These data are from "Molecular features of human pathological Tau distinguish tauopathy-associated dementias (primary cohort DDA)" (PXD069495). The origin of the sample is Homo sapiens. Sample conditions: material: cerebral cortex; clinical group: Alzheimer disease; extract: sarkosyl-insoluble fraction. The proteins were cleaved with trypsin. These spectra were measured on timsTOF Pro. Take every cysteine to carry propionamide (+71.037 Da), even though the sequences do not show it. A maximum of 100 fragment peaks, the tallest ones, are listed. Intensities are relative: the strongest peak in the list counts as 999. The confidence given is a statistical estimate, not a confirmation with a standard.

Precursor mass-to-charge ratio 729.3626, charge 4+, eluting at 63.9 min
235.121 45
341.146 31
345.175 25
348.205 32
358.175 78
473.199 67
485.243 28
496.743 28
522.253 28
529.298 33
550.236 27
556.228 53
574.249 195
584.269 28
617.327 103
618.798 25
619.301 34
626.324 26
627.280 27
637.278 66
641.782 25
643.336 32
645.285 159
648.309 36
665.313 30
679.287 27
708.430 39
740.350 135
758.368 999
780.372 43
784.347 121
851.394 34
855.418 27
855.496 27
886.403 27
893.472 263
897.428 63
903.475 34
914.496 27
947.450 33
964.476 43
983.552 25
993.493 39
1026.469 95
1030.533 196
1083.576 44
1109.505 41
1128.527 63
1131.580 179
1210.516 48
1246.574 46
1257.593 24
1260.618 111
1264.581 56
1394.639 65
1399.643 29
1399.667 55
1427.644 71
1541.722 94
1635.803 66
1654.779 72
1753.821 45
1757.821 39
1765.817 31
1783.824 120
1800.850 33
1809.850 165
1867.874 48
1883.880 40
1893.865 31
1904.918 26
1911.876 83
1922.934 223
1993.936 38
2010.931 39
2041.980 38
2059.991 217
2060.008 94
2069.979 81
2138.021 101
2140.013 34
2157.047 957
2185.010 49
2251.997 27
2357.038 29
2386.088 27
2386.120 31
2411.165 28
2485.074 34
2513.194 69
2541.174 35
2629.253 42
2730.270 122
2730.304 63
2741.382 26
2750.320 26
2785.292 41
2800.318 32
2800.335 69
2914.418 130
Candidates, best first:
- LATDKNDPHLCDFIETHYLNEQVK 99%
Modified residues: only the fixed ones | Formula: C128H196N34O42S | Precursor mass error: +8.4 ppm | Intensity explained: 64% | Backbone bonds with an ion: 17 of 23 | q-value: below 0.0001 | Organism: Homo sapiens | Observed mass: 2913.421 Da
Annotation: y5 = 617.33 | y7 = 893.47 | y8 = 1030.53 | y9 = 1131.58 | y10 = 1260.62 | y13 = 1635.80 | y14 = 1809.85 | y15 = 1922.93 | y16 = 2059.99 | y17 = 2157.05 | y19 = 2386.12 | y21 = 2629.25 | y22 = 2730.27 | b5 = 529.30 | b6 = 643.34 | b7 = 758.37 | b8 = 855.42 | b9²⁺ = 496.74 | b12 = 1394.64 | b14 = 1654.78 | b15 = 1783.82 | b18 = 2185.01 | b21 = 2541.17 | y15-H2O = 1904.92 | y16-H2O = 2041.98 | y17-NH3 = 2140.01 | b7-H2O = 740.35 | b15-H2O = 1765.82 | a21 = 2513.19 | p = 2914.42 | int PH = 235.12 | int TDK = 345.18 | int PHL = 348.21 | int DKN = 358.18 | int DKND = 473.20 | int PHLC = 522.25 | int LCDF = 550.24 | int PHLCD = 637.28 | int PHLCDF = 784.35